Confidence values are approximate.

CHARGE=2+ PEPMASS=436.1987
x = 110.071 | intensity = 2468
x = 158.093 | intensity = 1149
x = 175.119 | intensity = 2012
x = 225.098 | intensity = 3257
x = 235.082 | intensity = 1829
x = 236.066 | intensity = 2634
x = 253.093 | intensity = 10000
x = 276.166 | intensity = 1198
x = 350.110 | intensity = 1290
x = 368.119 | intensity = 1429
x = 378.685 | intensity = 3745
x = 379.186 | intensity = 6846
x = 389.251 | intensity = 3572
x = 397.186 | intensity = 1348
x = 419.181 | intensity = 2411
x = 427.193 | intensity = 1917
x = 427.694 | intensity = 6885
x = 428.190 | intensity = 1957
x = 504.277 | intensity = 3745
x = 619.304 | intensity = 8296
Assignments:
175.119	y1
276.166	y2
389.251	y3
504.277	y4
619.304	y5
378.685	y6 2+
253.093	b2
368.119	b3
158.093	y1-NH3
235.082	b2-H2O
350.110	b3-H2O
225.098	a2
427.193	parent-H2O 2+
110.071	imm. H
Assignment: DHDDLTR
Certainty: 99%
Modifications: none
Elemental formula: C34H54N12O15
Calculated mass: 870.3832 Da
Mass error: -0.4 ppm
Matched intensity: 68%
Bond coverage: 6 of 6
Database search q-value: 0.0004
Measured neutral mass: 870.383 Da
Peptide ends: one end was not made by the enzyme
Stretches of unproven order: none

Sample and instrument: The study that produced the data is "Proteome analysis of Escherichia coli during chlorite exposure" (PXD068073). The sample under study is from Escherichia coli. Enzyme: trypsin. Mass spectrometer: Orbitrap Astral.